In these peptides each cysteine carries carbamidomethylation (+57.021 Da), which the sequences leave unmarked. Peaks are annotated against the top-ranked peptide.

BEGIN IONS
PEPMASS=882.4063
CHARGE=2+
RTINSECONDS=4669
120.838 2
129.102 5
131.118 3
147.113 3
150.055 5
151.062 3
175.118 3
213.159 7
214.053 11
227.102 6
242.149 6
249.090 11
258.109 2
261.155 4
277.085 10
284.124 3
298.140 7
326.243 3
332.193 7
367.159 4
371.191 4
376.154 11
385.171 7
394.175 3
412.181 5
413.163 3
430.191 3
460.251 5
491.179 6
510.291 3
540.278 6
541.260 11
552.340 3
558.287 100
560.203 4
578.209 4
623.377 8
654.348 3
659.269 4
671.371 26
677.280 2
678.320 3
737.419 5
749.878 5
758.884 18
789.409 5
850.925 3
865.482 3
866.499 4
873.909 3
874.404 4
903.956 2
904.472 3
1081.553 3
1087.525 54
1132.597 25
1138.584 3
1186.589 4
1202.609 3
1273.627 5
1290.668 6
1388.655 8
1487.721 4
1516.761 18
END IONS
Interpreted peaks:
* 175.118 = y1
* 249.090 = a2
* 277.085 = b2
* 376.154 = b3
* 491.179 = b4
* 560.203 = b5-H2O
* 578.209 = b5
* 659.269 = b6-H2O
* 677.280 = b6
* 1087.525 = y9
* 1186.589 = y10
* 1273.627 = y11
* 1388.655 = y12
* 1487.721 = y13
Putative peptide: M[+15.9949]EVDSVPEELDEISR
Conf.: high, 90%
Modifications: oxidation on M1; Elemental formula: C72H118N18O31S; Calculated mass: 1762.7931 Da; Precursor error: +2.8 ppm; Matched intensity: 25%; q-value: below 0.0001; Observed mass: 1762.798 Da; Order not fixed by the main ion series: M1-E2, P7-S14

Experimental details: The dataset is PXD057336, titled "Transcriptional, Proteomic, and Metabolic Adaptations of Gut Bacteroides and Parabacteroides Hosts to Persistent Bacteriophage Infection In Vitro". For digestion, trypsin was used. Acquired on Orbitrap Exploris 480 with HCD.